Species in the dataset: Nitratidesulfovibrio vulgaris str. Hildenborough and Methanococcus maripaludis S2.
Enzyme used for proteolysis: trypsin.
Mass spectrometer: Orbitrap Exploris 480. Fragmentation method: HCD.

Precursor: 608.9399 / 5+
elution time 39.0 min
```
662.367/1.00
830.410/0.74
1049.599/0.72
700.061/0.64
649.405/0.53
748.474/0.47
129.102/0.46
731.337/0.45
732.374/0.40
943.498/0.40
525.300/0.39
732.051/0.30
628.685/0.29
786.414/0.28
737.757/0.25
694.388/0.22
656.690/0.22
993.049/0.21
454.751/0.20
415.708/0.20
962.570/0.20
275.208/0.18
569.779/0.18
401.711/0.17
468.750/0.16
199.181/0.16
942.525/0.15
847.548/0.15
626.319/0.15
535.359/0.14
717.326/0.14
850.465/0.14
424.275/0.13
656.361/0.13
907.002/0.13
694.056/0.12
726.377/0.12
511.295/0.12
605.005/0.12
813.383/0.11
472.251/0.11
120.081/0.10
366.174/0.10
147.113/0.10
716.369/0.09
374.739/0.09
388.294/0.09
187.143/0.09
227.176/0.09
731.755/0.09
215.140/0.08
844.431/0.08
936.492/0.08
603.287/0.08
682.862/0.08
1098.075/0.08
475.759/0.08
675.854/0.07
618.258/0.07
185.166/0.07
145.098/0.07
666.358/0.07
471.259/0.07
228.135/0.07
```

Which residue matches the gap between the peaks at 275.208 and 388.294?
The interval measures 113.086 and matches leucine or isoleucine (L/I), residue mass 113.084.

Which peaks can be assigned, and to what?
147.113 → y1 +K
275.208 → y2 +K
388.294 → y3 +I
535.359 → y4 +F
649.405 → y5 +N
748.474 → y6 +V
374.739 → y6^2
847.548 → y7 +V
424.275 → y7^2
962.570 → y8 +D
1049.599 → y9 +S
525.300 → y9^2
786.414 → y14^2
850.465 → y15^2 +K
907.002 → y16^2 +I
605.005 → y16^3
942.525 → y17^2 +A
628.685 → y17^3
993.049 → y18^2 +T
662.367 → y18^3
700.061 → y19^3 +L
737.757 → y20^3 +L
228.135 → b2 +IN
471.259 → b4 +KD
731.337 → b6 +ME
366.174 → b6^2
830.410 → b7 +V
415.708 → b7^2
943.498 → b8 +L
472.251 → b8^2
732.051 → b20^3
129.102 → y1-H2O
813.383 → b7-NH3
187.143 → internal-LT-CO
199.181 → internal-LL-CO
215.140 → internal-LT
227.176 → internal-LL
120.081 → imm. F

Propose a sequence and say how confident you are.
INKDMEVLLTAIKHDNGVSDVVNFIKK
Confidence: 0.99
Other candidates: none

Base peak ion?
The peak at m/z 662.367 belongs to y18^3, i.e. the last 18 residues (TAIKHDNGVSDVVNFIKK), charge 3+.